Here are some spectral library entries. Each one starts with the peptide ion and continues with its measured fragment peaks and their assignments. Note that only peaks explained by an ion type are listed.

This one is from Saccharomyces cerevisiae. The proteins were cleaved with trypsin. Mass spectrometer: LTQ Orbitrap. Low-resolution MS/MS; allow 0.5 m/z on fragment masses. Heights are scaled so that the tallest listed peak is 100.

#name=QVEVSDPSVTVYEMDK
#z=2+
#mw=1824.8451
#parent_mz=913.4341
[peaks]
393.18: 6 = y3;
439.29: 8 = b4-NH3;
640.37: 37 = b6-H2O;
658.32: 14 = b6;
659.36: 5 = b6+i;
685.46: 22 = y5;
686.44: 7 = y5+i;
784.30: 10 = y6;
849.52: 6 = y15(2+);
885.44: 21 = y7;
904.51: 35 = p-H2O(2+);
1168.60: 100 = y10;
1169.70: 44 = y10+i;
1283.75: 21 = y11;
1284.71: 12 = y11+i;
1370.80: 29 = y12;
1371.64: 10 = y12+i;
1469.92: 6 = y13;
1598.70: 10 = y14
Chance of being right: 0.99